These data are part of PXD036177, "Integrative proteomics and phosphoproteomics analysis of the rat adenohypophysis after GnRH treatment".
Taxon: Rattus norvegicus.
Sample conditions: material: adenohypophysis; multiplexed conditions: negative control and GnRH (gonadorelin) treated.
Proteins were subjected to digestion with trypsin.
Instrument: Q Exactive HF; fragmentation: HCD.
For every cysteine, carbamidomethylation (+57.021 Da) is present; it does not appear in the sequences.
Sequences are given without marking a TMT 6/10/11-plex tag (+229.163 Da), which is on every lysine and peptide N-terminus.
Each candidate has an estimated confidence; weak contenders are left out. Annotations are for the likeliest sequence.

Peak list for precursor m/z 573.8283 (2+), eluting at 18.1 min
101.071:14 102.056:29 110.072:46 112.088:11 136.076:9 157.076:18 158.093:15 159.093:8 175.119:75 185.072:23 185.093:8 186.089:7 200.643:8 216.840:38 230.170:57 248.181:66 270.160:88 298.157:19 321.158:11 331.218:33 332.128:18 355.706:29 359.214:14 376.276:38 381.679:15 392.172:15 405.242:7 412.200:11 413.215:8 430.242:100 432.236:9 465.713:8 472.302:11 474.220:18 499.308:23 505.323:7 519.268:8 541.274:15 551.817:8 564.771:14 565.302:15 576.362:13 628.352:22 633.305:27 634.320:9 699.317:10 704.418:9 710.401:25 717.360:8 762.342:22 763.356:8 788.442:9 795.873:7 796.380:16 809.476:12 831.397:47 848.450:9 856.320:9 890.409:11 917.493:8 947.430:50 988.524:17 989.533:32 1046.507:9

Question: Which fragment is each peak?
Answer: 102.056 Imm-E | 110.072 Imm-H | 112.088 Imm-R-NH3 | 136.076 Imm-Y | 158.093 y1-NH3 | 175.119 y1 | 230.170 intact tag | 321.158 y2-NH3 | 331.218 a1 | 355.706 b4^2 | 359.214 b1 | 405.242 b5^2 | 472.302 b2 | 710.401 b4 | 788.442 y6 | 809.476 b5

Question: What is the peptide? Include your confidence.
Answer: ELTHVYR [probable]

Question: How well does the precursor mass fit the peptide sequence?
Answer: The m/z calculates to 573.8271, so the error is +2.1 ppm.

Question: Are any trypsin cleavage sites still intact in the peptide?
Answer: Count: 0.

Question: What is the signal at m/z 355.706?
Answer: The ion b4^2 accounts for m/z 355.706: the first 4 residues (ELTH), charge 2+.